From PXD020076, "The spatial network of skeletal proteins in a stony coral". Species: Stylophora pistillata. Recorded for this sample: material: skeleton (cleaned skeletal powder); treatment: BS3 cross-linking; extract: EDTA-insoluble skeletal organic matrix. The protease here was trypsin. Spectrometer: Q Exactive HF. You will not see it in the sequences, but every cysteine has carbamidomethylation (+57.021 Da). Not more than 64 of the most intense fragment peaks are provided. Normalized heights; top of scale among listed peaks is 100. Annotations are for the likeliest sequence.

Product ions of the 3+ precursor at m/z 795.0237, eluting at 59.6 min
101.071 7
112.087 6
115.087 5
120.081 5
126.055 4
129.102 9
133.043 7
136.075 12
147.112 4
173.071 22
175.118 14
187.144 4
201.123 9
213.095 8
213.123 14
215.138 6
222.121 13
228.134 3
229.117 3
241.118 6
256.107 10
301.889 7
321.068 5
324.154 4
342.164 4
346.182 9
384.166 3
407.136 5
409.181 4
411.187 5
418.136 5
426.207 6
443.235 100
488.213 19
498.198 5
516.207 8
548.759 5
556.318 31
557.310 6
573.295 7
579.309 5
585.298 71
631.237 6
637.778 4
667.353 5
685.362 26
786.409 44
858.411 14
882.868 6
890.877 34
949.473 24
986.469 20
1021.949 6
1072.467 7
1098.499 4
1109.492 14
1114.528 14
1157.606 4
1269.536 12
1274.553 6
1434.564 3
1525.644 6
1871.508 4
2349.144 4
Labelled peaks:
175.118  y1 +R
346.182  y4 +GGG
443.235  y5 +P
222.121  y5^2
556.318  y6 +I
685.362  y7 +E
786.409  y8 +T
949.473  y9 +Y
1109.492  y10 +C
1269.536  y11 +C
1525.644  y13 +QQ
229.117  b2 +DL
858.411  b7
986.469  b8 +Q
1114.528  b9 +Q
1274.553  b10 +C
637.778  b10^2
1434.564  b11 +C
426.207  y5-17
667.353  y7-18
882.868  y15-18^2
548.759  b9-18^2
201.123  a2
187.144  LT-28 internal
215.138  LT internal
321.068  CC internal
101.071  imm(Q)
112.087  imm(R-17)
133.043  imm(C(cam))
136.075  imm(Y)
Peptide: DLTN[Deamidated]RWAQQCCYTEIPGGGR
Confidence: 0.90
Other contenders: -
PTMs: deamidation on N4
Molecular formula: C99H151N31O34S2
Matched intensity: 58%
Backbone bonds with an ion: 12 of 19
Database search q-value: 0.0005
Protein match: Mucin-4 (MUC4, A0A2B4RR96)
Protein's organism: Stylophora pistillata
Measured neutral mass: 2382.049 Da